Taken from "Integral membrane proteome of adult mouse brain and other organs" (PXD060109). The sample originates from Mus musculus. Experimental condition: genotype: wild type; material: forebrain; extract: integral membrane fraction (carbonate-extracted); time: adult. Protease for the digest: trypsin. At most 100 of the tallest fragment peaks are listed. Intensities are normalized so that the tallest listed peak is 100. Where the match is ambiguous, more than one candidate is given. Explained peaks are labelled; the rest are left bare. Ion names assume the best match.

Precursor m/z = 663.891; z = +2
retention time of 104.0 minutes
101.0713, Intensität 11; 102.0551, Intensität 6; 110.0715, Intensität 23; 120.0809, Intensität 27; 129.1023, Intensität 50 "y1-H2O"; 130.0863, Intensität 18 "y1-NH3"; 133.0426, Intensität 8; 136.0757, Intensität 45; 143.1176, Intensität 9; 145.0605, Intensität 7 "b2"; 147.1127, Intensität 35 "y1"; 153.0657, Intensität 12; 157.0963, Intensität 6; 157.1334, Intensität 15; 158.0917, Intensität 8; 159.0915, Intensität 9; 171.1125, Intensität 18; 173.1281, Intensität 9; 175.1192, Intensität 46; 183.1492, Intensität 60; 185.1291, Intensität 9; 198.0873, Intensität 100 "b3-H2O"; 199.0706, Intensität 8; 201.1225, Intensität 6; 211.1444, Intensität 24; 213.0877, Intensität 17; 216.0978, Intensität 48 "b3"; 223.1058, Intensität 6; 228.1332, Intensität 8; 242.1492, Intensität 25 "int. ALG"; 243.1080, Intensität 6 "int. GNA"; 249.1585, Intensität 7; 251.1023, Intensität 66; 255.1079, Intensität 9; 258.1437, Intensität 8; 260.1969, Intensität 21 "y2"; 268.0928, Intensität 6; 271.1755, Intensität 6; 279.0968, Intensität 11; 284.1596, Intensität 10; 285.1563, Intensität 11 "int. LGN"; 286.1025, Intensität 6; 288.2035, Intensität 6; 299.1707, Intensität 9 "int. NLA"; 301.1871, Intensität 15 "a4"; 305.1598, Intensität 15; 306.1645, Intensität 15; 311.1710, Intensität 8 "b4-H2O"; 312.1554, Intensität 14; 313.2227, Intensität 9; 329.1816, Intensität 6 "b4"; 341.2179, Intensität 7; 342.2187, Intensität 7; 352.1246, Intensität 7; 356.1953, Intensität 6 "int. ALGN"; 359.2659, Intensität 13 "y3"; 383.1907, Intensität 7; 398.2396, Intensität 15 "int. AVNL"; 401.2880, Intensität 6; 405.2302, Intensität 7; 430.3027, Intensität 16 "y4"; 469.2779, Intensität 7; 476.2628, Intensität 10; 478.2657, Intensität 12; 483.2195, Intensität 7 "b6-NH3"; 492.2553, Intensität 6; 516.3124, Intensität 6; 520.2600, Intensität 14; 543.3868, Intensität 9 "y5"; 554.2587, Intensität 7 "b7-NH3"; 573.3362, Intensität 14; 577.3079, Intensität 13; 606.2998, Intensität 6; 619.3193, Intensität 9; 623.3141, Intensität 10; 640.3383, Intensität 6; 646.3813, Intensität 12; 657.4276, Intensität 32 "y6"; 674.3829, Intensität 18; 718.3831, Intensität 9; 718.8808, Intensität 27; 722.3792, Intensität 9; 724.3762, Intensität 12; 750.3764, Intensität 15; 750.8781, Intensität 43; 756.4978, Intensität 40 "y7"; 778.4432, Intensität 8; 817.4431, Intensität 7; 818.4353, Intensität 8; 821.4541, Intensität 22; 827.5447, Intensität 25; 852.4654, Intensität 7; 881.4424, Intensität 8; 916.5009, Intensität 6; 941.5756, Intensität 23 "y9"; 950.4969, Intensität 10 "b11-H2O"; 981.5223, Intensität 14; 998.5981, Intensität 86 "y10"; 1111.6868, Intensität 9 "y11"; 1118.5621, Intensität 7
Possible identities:
1. GSALGNAVNLAVLK: firm
Modified residues: none
Calculated monoisotopic mass: 1325.7667 Da
Explained intensity: 39%
Backbone bonds with an ion: 11 of 13
Stretches of unproven order: G1-S2, N6-A7